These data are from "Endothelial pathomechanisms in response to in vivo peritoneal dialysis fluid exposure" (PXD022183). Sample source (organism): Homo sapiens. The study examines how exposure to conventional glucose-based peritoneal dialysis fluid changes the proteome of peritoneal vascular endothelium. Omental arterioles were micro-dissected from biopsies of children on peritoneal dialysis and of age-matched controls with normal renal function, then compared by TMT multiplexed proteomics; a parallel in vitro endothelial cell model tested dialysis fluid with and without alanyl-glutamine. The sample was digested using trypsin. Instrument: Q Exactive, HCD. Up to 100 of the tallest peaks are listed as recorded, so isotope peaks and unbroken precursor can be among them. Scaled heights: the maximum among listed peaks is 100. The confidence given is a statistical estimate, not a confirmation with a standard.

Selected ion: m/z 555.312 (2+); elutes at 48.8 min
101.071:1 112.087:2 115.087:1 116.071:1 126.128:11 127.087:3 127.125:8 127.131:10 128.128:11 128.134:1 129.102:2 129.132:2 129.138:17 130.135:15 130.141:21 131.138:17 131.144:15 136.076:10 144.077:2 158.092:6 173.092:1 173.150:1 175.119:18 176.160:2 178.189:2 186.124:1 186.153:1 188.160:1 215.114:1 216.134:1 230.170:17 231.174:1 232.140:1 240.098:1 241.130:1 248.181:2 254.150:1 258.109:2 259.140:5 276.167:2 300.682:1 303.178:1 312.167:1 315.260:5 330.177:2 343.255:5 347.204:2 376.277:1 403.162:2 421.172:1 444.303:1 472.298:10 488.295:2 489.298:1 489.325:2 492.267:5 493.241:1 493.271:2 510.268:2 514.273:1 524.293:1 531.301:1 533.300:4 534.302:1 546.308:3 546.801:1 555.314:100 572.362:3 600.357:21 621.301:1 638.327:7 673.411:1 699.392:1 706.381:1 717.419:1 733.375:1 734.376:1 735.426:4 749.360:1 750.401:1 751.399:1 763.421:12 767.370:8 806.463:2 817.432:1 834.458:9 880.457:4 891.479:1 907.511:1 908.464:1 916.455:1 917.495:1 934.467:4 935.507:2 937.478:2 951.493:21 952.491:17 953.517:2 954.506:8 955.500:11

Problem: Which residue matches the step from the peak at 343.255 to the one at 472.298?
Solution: gap=129.043; residue=glutamate (E); residue mass=129.043

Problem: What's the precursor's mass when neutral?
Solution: 1108.609 Da, obtained as 2 × (m/z − 1.00728).

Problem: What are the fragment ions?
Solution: 175.119 (y1) | 276.167 (y2) | 347.204 (y3) | 510.268 (y4) | 638.327 (y5) | 767.370 (y6) | 343.255 (b1) | 472.298 (b2) | 600.357 (b3) | 763.421 (b4) | 834.458 (b5) | 935.507 (b6) | 158.092 (y1-NH3) | 259.140 (y2-NH3) | 330.177 (y3-NH3) | 493.241 (y4-NH3) | 621.301 (y5-NH3) | 749.360 (y6-H2O) | 817.432 (b5-NH3) | 917.495 (b6-H2O) | 315.260 (a1) | 444.303 (a2) | 572.362 (a3) | 735.426 (a4) | 806.463 (a5) | 907.511 (a6) | 546.308 (parent-H2O²⁺) | 546.801 (parent-NH3²⁺) | 555.314 (parent²⁺) | 173.092 (int. AT) | 240.098 (int. EQ-H2O) | 258.109 (int. EQ) | 403.162 (int. EQY-H2O) | 421.172 (int. EQY) | 101.071 (immonium Q) | 112.087 (immonium R-NH3) | 136.076 (immonium Y) | 230.170 (whole tag) | 126.128 (tag reporter) | 127.125 (tag reporter) | 127.131 (tag reporter) | 128.128 (tag reporter) | 128.134 (tag reporter) | 129.132 (tag reporter) | 129.138 (tag reporter) | 130.135 (tag reporter) | 130.141 (tag reporter) | 131.138 (tag reporter) | 131.144 (tag reporter) | 231.174 (whole tag 13C)

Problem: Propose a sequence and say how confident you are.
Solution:
- [TMT6plex]-IEQYATR 99%